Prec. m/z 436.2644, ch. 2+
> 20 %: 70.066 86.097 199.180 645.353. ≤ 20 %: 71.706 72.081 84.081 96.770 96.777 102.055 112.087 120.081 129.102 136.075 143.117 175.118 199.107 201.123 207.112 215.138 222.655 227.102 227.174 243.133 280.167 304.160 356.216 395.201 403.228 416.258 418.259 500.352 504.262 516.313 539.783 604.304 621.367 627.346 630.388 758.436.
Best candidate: LIELVER [confident, 99%]
Chemical formula: C39H70N10O12
Theoretical neutral mass: 870.5175 Da
Error: -3.7 ppm
Bonds covered: 6 of 6
Observed mass: 870.514 Da
Annotated peaks:
imm. V 72.081
imm. L/I 86.097
imm. E 102.055
imm. R-NH3 112.087
y1 175.118
a2 199.180
int. IE-CO 215.138
b2 227.174
int. IE 243.133
y2 304.160
b3 356.216
y3 403.228
y4 516.313
y5-H2O 627.346
y5 645.353
y6 758.436

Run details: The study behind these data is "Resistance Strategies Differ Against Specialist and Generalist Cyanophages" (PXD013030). Sample details: organism: Synechococcus; treatment: cyanophage infection. For digestion, trypsin was used. Instrument: Q Exactive, HCD.